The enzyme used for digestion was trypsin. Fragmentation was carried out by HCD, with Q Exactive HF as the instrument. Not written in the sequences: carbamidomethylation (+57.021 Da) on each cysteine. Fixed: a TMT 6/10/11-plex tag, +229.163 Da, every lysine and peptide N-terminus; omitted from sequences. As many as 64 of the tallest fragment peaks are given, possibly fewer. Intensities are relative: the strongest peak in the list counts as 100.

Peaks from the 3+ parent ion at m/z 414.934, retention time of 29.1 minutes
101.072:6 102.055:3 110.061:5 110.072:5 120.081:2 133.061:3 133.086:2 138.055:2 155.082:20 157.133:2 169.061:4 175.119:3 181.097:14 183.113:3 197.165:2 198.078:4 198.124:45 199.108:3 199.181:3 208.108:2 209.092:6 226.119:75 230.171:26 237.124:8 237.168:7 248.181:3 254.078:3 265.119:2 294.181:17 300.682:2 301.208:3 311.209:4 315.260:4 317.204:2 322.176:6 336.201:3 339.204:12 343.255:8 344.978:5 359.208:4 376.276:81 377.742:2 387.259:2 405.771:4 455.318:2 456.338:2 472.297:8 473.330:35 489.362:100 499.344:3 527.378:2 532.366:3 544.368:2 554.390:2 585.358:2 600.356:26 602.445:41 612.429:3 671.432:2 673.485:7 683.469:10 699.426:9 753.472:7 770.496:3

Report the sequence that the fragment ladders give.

Charge 3+ and m/z 414.934 put the neutral mass of the precursor at 1241.780 Da.

Series: y; read from: C-terminus; start: water plus a proton (19.018):
y1 376.276: +357.258 = K(+229.16)
y2 473.330: +97.054 = P
y3 544.368: +71.038 = A
End of the y ladder to MH+: 698.42 = a gap, left open

b series, N-terminal end first, starting from the mass of a proton (1.007):
b2 472.297: +471.290 = possibly E + L/I, after taking off the terminal +229.16
b3 600.356: +128.059 = Q
b4 699.426: +99.070 = V
Subtract the last b ion from the whole peptide (MH+, less water): 525.35 = a gap, left open

That gives [471.290]QVAPK; these steps do not settle the rest.

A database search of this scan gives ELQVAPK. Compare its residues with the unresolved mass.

471.290 = (+229.16)-EL (calculated 471.290)
The whole peptide comes to 1241.775 Da, against 1241.780 measured.

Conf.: 98%
Assigned peaks:
mz,ion
101.072,imm(Q)
102.055,imm(E)
230.171,cleaved tag
237.168,y2 2+
376.276,y1
377.742,y5-NH3 2+
455.318,y2-H2O
472.297,b2
473.330,y2
544.368,y3
600.356,b3
671.432,a4
699.426,b4